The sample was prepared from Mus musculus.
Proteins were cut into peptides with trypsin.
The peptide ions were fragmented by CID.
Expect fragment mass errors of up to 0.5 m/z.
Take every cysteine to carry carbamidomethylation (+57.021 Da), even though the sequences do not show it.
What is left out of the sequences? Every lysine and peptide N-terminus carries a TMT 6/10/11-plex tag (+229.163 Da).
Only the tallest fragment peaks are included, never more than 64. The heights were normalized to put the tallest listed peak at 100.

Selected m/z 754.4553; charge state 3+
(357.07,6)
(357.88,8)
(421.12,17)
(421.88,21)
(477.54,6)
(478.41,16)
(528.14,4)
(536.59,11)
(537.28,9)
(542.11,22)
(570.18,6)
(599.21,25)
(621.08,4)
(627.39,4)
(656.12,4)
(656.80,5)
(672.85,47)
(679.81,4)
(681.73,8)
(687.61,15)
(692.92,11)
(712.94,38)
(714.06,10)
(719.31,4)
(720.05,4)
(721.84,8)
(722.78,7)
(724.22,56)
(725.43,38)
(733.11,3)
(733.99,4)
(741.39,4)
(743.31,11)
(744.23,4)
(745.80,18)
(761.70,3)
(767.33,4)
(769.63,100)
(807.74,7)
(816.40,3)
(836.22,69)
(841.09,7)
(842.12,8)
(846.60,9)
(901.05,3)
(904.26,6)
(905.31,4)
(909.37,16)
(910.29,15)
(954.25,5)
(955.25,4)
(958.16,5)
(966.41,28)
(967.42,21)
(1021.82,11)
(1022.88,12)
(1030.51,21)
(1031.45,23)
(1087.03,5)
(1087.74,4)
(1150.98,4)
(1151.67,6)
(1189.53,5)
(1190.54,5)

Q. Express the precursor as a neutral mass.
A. That works out to 2260.344 Da: (m/z − 1.00728) × 3.

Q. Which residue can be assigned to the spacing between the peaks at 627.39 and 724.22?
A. Observed difference: 96.83. Matching residue: proline (P). Residue mass: 97.05.

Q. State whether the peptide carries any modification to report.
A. No, nothing to report.

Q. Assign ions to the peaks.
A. 769.63 b(15)++; 724.22 y(5)+; 712.94 b(14)++; 1021.82 y(8)+; 537.28 b(10)++; 846.60 b(17)++; 1151.67 b(11)-H2O+; 767.33 b(7)+; 621.08 b(12)++; 627.39 y(4)+

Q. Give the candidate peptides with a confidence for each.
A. AAGVPAAHPAPAALLPGPPK
Estimated confidence: fairly high